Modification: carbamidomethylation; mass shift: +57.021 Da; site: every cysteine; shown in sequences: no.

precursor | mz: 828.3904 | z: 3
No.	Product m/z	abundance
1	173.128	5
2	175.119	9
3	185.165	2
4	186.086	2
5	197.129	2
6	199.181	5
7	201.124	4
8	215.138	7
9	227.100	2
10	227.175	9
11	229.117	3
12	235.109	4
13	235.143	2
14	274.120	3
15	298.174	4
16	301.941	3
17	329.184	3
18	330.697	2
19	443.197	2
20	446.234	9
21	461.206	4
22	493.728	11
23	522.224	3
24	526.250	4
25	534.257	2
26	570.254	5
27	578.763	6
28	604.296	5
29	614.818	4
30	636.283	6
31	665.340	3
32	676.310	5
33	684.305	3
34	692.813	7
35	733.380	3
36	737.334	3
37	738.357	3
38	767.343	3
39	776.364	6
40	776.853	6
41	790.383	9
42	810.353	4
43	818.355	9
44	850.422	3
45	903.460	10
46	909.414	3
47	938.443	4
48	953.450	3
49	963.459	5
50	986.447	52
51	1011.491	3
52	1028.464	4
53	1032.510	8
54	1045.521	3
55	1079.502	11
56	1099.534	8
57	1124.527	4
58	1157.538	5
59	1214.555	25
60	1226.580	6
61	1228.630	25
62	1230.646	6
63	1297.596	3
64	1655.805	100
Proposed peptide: LPSAHTCFNQLDLPAYESYEK
Confidence in the match: 90%
Elemental formula: C111H163N27O36S
Calculated monoisotopic mass: 2482.1475 Da
Error: +0.8 ppm
Backbone bonds with an ion: 9 of 20
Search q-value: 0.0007
From protein: E3 ubiquitin-protein ligase HUWE1 isoform X1 (huwe1, A0AC58IK23)
Taxon: Danio rerio
Neutral mass: 2482.149 Da
Fragment ions:
- 526.250: y4
- 818.355: y6
- 986.447: y8
- 493.728: y8^2
- 1099.534: y9
- 1214.555: y10
- 298.174: b3
- 767.343: b7
- 1028.464: b9
- 578.763: b10^2
- 692.813: b12^2
- 776.364: y13-H2O^2
- 776.853: y13-NH3^2
- 570.254: b10-NH3^2
- 684.305: b12-NH3^2
- 461.206: int(PAYE)

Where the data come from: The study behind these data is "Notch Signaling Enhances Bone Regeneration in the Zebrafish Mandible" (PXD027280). Organism: Danio rerio. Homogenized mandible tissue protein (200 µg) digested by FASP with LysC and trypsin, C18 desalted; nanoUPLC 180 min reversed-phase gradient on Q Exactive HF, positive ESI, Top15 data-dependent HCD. The sample: material: regenerating mandible tissue. The protein sample was treated with trypsin for digestion. Analysis was carried out on Q Exactive HF. The peak lists were processed by MaxQuant, which moves fragments of known charge to their 1+ m/z.